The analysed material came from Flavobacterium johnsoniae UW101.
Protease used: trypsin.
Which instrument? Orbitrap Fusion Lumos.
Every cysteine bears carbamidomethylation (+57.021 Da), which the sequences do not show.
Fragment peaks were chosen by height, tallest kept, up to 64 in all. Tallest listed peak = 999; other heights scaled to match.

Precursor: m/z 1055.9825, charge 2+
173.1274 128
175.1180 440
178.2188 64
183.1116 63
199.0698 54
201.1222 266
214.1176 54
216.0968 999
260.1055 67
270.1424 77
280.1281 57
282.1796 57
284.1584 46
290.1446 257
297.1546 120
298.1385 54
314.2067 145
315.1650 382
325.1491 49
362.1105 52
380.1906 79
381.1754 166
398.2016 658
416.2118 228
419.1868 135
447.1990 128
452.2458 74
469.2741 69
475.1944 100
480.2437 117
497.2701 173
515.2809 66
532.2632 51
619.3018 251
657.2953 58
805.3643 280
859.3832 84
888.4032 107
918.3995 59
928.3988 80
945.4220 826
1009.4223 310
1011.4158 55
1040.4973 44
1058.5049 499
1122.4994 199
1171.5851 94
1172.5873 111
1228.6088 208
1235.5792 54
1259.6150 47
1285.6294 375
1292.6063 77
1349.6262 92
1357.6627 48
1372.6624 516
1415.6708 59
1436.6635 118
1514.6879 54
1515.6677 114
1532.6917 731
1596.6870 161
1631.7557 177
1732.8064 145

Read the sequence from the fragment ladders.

Given a precursor m/z of 1055.9825 and a charge of 2+, the neutral mass equals 2109.950 Da.

Series: y; read from: C-terminus; start: water plus a proton (19.018):
y1 175.1180: +156.1002 = R
y2 290.1446: +115.0266 = D
y3 419.1868: +129.0422 = E
y5 619.3018: +200.1150 = maybe L/I + S, or T + V; order not shown
y(n) 805.3643: +186.0625 = maybe W, or A + D, or E + G; order not shown
y(n) 1009.4223: +204.0580 = maybe G + M(+15.99); order not shown
y(n) 1122.4994: +113.0771 = L/I
y(n) 1235.5792: +113.0798 = L/I
y(n) 1292.6063: +57.0271 = G
y(n) 1349.6262: +57.0199 = G
y(n) 1436.6635: +87.0373 = S
y(n) 1596.6870: +160.0235 = C(+57.02)
Beyond the last y ion, up to the whole peptide (MH+): 514.27 = unidentified residues

b ions in order from the N-terminus, measured from a proton (1.007):
b2 216.0968: +215.0895 = maybe N + T, or Q + S; order not shown
b3 315.1650: +99.0682 = V
b4 416.2118: +101.0468 = T
b5 515.2809: +99.0691 = V

Together the steps give <215.0895>VTVCSGGLL<204.0580><186.0625><200.1150>EDR, with each open stretch written as its mass. L is written for L/I.

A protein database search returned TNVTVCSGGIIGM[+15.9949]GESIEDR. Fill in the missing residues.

TN accounts for the 215.0895 gap (calc. 215.091).
GM[+15.9949] accounts for the 204.0580 gap (calc. 204.057).
GE accounts for the 186.0625 gap (calc. 186.064).
SI accounts for the 200.1150 gap (calc. 200.116).
Its calculated mass is 2109.967 Da, and the precursor gives 2109.950.

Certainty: 99%
Peak identities: 216.0968 = b2; 945.4220 = y9-CH4SO; 1532.6917 = y15-CH4SO; 398.2016 = b4-H2O; 1372.6624 = y14-CH4SO; 1058.5049 = y10-CH4SO; 175.1180 = y1; 315.1650 = b3; 1285.6294 = y13-CH4SO; 1009.4223 = y9; 805.3643 = y7; 201.1222 = int. VT; 290.1446 = y2; 619.3018 = y5; 416.2118 = b4; 1228.6088 = y12-CH4SO; 1122.4994 = y10; 1631.7557 = y16-CH4SO; 497.2701 = b5-H2O; 1596.6870 = y15; 1732.8064 = y17-CH4SO; 419.1868 = y3; 173.1274 = int. VT-CO; 297.1546 = b3-H2O; 1436.6635 = y14; 1172.5873 = y11-CH4SO M+1; 888.4032 = y8-CH4SO; 1171.5851 = y11-CH4SO; 1349.6262 = y13; 1292.6063 = y12; 260.1055 = int. VC; 515.2809 = b5; 183.1116 = int. VT-H2O; 657.2953 = b6-H2O; 214.1176 = int. NV; 199.0698 = b2-NH3; 298.1385 = b3-NH3; 1235.5792 = y11; 362.1105 = int. CSGG